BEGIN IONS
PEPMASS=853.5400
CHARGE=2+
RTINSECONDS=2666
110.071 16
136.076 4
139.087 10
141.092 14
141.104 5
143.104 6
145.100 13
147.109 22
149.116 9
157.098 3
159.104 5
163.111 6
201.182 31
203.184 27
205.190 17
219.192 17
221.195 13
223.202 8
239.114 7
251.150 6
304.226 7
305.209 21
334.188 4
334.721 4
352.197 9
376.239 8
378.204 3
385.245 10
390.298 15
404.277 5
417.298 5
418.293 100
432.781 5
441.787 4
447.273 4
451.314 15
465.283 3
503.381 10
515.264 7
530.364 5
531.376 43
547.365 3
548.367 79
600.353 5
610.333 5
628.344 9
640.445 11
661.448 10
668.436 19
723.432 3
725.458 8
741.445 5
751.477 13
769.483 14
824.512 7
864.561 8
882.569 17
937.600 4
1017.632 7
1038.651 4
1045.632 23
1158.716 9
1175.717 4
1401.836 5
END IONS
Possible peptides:
1. (+304.21)-LIHTLYLPK(+304.21) (0.99)
Modified residues: an iTRAQ 8-plex tag on the N-terminus and an iTRAQ 8-plex tag on K9
Calculated mass: 1705.0752 Da
Bond coverage: 8 of 8
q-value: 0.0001
Taxon: Capra hircus
Measured neutral mass: 1705.065 Da
Interpreted peaks: y1 +K(+304.21) 451.314, y2 +P 548.367, y3 +L 661.448, y4 +Y 824.512, y5 +L 937.600, y6 +T 1038.651, y7 +H 1175.717, b1 +(+304.21)-L 418.293, b2 +I 531.376, b3 +H 668.436, b4 +T 769.483, b4++ 385.245, b5 +L 882.569, b5++ 441.787, b6 +Y 1045.632, b7 +L 1158.716, b4-H2O 751.477, b4-H2O++ 376.239, b5-H2O 864.561, b5-H2O++ 432.781, a1 390.298, a2 503.381, a3 640.445, a6 1017.632, internal-HT 239.114, internal-IH 251.150, internal-IHT-H2O 334.188, internal-IHT 352.197, internal-IHTL 465.283, imm(H) 110.071, imm(Y) 136.076, whole tag 305.209

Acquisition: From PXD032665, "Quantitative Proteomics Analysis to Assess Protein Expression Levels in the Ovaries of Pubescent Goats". The sample analysed here came from Capra hircus. Conditions of this sample: strain: Anhui white goat; material: ovary; itraq mix: prepubertal and pubertal ovaries. Proteolysis: trypsin. Instrument used: Q Exactive HF.